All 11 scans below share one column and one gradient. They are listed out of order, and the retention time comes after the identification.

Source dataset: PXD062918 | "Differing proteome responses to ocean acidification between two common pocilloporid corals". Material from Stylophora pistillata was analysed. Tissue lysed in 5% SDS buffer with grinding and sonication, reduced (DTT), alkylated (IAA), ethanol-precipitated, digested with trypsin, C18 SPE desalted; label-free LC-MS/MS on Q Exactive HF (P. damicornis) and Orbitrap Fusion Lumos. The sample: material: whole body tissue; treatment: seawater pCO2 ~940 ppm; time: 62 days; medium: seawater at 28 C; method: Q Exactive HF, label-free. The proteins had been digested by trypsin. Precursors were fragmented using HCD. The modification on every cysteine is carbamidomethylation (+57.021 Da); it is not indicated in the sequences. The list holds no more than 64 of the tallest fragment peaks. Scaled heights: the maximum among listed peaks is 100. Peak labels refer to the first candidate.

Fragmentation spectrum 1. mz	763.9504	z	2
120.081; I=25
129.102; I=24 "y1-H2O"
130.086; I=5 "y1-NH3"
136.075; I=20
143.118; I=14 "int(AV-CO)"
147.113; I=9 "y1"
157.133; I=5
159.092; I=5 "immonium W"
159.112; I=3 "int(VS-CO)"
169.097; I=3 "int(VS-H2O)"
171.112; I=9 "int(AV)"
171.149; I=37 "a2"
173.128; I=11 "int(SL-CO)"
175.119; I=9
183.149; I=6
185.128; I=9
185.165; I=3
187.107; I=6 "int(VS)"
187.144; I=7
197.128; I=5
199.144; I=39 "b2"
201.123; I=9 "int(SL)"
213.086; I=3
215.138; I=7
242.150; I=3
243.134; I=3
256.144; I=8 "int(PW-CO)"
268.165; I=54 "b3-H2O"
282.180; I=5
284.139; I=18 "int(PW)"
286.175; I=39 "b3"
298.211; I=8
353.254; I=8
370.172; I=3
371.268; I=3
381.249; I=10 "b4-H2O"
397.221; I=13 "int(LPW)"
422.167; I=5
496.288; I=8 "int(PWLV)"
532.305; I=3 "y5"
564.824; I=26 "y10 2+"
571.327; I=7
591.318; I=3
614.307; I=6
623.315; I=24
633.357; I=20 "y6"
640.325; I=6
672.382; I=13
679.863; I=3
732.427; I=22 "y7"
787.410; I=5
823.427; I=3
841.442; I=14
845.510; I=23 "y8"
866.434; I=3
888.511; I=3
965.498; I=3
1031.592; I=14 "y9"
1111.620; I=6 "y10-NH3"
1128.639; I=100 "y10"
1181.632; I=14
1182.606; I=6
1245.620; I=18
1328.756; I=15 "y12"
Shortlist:
#1 VVSLPWLVTNTAVK, secure, 99%
RT (min): 67.2

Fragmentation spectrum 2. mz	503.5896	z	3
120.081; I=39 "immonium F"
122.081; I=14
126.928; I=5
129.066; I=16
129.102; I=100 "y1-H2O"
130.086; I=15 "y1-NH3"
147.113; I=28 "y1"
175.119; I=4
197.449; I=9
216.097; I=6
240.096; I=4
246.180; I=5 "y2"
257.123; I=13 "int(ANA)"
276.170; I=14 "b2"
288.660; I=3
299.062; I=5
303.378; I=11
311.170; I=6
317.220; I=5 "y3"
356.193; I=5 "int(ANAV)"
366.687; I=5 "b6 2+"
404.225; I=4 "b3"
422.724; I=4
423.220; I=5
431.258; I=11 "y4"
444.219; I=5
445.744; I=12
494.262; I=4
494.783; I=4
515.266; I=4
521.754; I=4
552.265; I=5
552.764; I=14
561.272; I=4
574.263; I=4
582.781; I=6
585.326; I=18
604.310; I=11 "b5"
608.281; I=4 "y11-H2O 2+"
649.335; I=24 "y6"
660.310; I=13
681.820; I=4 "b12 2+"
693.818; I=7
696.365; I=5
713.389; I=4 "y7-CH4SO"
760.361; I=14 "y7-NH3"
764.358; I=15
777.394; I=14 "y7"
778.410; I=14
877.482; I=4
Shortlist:
#1 FKQAEQQM[+15.9949]ANAVK, secure, 99%
RT (min): 4.3

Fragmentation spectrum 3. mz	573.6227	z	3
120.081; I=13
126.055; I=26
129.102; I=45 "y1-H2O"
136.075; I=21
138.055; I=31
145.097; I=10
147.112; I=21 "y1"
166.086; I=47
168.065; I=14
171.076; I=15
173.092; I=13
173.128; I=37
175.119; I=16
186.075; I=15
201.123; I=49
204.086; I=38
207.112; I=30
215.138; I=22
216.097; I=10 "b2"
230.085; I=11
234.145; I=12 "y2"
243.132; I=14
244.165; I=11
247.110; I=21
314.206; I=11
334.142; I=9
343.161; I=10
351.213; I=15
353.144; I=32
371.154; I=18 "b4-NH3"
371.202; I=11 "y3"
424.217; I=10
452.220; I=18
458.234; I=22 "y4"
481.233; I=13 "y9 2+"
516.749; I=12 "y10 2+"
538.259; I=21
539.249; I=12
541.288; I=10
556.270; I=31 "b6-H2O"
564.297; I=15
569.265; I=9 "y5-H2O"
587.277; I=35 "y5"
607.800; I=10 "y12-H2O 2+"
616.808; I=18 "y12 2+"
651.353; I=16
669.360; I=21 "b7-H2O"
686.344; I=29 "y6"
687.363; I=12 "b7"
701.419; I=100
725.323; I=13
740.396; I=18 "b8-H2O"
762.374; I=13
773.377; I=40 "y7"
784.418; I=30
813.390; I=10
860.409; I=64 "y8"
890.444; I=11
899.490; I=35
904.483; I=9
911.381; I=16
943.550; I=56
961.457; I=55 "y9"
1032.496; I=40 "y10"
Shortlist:
#1 QSATVSLATSSVESHSK, secure, 99%
RT (min): 17.4

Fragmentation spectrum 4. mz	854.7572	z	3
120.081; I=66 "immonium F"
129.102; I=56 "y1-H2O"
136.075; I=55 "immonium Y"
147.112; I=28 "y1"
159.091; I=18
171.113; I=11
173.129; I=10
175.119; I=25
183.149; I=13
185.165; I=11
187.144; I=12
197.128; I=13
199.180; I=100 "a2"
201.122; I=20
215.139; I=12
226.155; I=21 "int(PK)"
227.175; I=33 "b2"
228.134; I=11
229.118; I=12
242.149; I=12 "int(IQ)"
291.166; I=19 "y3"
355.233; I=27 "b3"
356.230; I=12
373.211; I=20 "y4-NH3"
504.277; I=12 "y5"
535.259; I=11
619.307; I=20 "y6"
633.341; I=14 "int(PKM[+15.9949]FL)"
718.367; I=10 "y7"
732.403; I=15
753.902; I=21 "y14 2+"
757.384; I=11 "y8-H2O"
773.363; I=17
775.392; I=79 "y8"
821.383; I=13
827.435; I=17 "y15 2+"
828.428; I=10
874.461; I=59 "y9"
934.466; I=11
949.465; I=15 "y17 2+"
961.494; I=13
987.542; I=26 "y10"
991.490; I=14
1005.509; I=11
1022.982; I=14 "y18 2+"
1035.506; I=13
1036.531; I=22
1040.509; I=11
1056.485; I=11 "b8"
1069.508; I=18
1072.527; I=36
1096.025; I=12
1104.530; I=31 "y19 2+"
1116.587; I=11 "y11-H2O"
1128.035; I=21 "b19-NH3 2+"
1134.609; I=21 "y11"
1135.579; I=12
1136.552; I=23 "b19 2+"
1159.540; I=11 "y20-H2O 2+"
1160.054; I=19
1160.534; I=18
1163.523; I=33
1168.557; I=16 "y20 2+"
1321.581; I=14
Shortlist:
#1 LIQYM[+15.9949]DEFPKM[+15.9949]FLVGVDNVGSK, secure, 99%
RT (min): 65.0

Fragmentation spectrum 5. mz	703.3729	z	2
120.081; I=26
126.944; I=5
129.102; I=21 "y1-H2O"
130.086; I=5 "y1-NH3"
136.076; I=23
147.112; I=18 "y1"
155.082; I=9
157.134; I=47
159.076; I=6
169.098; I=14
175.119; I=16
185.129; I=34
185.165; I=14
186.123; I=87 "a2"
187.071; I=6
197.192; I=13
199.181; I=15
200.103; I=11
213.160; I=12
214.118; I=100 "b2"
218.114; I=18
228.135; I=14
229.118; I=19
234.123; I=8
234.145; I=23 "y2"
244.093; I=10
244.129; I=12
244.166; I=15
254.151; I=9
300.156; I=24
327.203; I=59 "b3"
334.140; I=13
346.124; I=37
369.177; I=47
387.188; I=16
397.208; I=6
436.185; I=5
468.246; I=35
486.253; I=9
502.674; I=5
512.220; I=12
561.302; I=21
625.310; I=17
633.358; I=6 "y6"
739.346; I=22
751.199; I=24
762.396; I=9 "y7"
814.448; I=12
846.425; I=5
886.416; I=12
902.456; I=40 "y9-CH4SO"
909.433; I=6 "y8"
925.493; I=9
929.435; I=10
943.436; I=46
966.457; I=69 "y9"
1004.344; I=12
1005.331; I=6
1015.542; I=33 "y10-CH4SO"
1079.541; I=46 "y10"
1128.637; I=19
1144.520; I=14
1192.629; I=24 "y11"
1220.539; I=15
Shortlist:
#1 NVILGM[+15.9949]ETANLSK, secure, 99%
RT (min): 30.6

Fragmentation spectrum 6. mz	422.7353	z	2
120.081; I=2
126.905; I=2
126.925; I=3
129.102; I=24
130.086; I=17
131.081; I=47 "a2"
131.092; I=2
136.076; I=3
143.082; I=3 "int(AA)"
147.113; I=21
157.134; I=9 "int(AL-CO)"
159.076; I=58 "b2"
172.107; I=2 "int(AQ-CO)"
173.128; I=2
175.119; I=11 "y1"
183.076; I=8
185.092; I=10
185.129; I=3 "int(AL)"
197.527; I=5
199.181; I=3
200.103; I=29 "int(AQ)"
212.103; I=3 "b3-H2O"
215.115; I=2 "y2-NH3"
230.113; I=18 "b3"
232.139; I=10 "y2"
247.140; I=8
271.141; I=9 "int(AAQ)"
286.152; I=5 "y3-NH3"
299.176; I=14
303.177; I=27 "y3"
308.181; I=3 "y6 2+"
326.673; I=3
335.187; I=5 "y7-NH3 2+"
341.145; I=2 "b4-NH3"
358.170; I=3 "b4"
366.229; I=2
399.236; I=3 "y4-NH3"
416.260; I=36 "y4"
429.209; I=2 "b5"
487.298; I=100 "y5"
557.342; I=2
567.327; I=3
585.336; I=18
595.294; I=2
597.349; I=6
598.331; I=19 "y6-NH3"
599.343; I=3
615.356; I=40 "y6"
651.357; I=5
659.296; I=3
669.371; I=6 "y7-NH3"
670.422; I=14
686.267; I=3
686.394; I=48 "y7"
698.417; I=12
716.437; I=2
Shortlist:
#1 SAAQALAGR, secure, 99%
RT (min): 7.7

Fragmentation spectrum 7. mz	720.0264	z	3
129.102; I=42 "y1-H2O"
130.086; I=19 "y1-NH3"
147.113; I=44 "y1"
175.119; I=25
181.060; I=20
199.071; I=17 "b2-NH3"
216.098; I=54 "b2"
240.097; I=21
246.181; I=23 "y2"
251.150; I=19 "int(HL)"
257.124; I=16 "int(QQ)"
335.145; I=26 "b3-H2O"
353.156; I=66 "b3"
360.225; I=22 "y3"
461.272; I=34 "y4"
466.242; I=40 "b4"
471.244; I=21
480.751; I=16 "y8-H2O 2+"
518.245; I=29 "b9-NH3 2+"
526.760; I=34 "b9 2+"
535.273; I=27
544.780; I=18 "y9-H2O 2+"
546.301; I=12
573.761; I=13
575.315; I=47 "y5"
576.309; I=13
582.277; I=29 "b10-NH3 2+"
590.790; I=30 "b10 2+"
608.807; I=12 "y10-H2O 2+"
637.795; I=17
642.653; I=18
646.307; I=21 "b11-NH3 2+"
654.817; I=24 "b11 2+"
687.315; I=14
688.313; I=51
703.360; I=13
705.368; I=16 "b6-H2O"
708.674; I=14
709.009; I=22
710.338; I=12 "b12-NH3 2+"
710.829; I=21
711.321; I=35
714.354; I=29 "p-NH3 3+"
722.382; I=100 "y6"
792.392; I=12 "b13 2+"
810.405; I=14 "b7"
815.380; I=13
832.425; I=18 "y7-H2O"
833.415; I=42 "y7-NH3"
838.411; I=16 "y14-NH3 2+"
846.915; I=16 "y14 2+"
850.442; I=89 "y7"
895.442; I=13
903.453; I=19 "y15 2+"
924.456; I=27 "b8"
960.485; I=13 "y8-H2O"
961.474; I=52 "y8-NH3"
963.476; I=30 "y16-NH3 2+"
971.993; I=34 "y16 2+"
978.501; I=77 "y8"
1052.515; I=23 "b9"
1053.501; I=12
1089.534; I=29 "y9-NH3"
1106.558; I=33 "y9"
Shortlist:
#1 SQHLKESNQQQQFNTNVK, secure, 99%
RT (min): 6.9

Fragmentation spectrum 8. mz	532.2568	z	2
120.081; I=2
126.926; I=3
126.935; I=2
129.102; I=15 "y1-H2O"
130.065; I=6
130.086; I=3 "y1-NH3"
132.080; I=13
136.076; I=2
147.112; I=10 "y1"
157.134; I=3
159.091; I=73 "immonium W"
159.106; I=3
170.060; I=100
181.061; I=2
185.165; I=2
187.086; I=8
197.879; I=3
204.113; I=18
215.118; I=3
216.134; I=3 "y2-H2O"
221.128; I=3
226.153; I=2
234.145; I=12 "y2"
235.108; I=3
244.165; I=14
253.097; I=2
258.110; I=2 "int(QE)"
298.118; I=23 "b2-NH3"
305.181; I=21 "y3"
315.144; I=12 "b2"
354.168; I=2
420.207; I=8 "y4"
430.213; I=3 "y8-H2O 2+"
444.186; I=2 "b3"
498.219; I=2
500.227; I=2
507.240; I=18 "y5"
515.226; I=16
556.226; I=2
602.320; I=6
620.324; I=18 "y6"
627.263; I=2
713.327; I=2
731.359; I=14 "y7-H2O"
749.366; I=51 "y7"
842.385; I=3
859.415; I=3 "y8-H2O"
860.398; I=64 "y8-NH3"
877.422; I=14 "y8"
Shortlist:
#1 WQELSDASK, secure, 99%
RT (min): 17.0

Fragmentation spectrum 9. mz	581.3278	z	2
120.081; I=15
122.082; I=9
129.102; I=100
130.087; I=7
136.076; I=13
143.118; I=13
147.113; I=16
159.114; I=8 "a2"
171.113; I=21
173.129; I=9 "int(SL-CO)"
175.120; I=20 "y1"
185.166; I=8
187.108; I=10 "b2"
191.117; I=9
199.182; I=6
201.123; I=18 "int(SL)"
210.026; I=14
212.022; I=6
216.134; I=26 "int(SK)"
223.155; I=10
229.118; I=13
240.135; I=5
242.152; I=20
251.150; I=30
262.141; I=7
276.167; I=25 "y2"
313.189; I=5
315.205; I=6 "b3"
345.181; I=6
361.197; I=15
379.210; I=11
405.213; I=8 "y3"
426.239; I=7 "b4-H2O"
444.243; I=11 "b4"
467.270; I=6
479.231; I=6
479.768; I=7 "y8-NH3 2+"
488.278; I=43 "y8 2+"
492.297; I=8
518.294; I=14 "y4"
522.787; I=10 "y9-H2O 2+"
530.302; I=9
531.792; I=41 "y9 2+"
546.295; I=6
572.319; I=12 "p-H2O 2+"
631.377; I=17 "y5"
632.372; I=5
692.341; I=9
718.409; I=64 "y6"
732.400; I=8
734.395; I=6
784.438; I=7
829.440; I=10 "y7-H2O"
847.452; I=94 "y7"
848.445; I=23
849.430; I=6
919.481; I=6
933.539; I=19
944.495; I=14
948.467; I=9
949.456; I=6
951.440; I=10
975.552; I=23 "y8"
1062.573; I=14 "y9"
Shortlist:
#1 VSKESLLETR, secure, 99%
RT (min): 13.3

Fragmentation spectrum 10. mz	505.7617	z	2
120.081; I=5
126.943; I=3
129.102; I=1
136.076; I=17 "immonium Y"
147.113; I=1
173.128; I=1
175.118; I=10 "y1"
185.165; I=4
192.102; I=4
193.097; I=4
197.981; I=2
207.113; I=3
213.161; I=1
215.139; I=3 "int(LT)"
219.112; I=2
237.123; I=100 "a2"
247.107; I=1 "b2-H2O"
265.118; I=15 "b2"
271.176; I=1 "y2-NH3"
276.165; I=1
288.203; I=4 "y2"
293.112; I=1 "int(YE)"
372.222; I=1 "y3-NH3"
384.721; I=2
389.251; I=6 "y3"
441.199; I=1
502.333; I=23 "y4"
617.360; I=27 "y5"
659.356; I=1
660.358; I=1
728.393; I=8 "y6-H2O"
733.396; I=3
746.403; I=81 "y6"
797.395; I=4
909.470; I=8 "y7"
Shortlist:
#1 TYEDLTIR, secure, 99%
RT (min): 26.3

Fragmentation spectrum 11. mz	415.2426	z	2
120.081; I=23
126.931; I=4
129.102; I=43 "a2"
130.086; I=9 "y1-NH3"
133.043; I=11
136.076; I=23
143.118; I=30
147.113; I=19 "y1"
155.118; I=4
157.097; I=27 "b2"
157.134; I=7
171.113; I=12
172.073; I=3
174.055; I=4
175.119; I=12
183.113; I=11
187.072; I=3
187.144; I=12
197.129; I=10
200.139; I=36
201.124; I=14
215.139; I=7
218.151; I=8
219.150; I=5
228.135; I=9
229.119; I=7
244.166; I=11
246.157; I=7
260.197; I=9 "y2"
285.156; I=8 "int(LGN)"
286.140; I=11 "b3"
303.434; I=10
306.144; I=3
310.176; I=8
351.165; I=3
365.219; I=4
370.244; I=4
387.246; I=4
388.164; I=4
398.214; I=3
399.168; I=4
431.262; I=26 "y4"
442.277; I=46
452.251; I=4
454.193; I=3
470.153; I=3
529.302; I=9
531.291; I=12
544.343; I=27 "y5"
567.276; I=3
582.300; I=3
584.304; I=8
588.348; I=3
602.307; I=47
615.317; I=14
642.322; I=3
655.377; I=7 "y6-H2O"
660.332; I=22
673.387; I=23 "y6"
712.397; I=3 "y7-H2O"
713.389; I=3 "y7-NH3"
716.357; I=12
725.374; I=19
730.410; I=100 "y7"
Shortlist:
#1 VGELGNLK, secure, 99%
RT (min): 18.5